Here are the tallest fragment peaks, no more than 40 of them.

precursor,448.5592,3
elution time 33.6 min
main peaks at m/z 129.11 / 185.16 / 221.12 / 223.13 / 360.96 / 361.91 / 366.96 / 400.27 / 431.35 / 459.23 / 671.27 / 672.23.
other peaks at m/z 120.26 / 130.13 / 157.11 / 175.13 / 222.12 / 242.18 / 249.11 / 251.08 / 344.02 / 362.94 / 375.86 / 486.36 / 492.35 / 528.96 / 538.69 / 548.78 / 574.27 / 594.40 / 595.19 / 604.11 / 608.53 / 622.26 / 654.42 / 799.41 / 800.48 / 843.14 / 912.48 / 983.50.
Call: KDKSYTEMVSR
Assignment confidence: 0.99
Molecular formula: C56H94N16O20S
Precursor error: +0.5 ppm
Intensity explained: 17%
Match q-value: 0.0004
From protein: Uncharacterized protein (XELAEV_18043297mg, A0A974BWR7)
Position in protein: 278-288
Taxon: Xenopus laevis
Precursor neutral mass: 1342.656 Da
Ion assignments: 157.11 -> y1-H2O | 175.13 -> y1 | 344.02 -> y3-NH3 or a3 | 361.91 -> y6 2+ | 459.23 -> b4 | 492.35 -> y4 or b8 2+ | 608.53 -> y10 2+ | 622.26 -> b5 | 983.50 -> b8

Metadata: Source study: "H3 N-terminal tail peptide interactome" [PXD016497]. organism=Xenopus laevis. Conditions of this sample: material: egg extract; extract: biotinylated H3.3 N-terminal tail peptide pull-down, streptavidin beads. Proteins were subjected to digestion with trypsin. The peptide ions were fragmented by HCD; the mass spectrometer was Orbitrap Fusion. Expect fragment mass errors of up to 0.5 m/z.